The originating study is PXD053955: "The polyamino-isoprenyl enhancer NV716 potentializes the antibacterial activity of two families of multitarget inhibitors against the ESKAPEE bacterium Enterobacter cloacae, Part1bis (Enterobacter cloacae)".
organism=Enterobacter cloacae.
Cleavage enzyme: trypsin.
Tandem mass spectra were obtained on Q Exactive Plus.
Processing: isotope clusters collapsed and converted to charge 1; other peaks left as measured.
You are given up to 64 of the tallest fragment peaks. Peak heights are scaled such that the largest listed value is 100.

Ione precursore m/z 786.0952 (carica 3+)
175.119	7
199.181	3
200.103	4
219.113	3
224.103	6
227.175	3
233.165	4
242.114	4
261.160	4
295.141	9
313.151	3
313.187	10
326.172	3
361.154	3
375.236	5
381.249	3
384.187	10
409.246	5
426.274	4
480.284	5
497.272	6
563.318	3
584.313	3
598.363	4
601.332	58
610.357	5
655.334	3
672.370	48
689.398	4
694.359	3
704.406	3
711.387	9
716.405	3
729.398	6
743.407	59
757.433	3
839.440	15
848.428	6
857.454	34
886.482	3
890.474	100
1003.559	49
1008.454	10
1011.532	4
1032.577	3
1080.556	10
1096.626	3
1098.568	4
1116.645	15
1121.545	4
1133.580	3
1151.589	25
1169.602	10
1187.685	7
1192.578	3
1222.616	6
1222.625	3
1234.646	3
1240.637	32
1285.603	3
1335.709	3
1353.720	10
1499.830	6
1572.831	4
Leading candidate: QALLATMQPGSAALIFAAPEVTR
Certainty: firm
Mods: none; Precursor mass error: +0.7 ppm; Explained intensity: 87%; Backbone bonds with an ion: 17 of 22; Source protein: Xaa-Pro aminopeptidase (pepP, A0A144PMB3); Organism: Enterobacter cloacae; Measured neutral mass: 2355.264 Da
Peak identities: y1 175.119, int(LL-CO) 199.181, b2 200.103, int(FA) 219.113, int(PGS-H2O) 224.103, int(LL) 227.175, int(IF-CO) 233.165, int(PGS) 242.114, int(IF) 261.160, int(PGSA) 313.151, b3 313.187, int(PEV) 326.172, int(TMQ) 361.154, y3 375.236, int(PGSAA) 384.187, b4-NH3 409.246, b4 426.274, b5-NH3 480.284, int(PGSAAL) 497.272, b6 598.363, y5 601.332, y6 672.370, b7-H2O 711.387, b7 729.398, y7 743.407, b8-H2O 839.440, b8 857.454, y8 890.474, y9 1003.559, b10 1011.532, b11-H2O 1080.556, b11 1098.568, y10 1116.645, b12-H2O 1151.589, b12 1169.602, y11 1187.685, b13-H2O 1222.625, b13 1240.637, b14-H2O 1335.709, b14 1353.720, y15 1499.830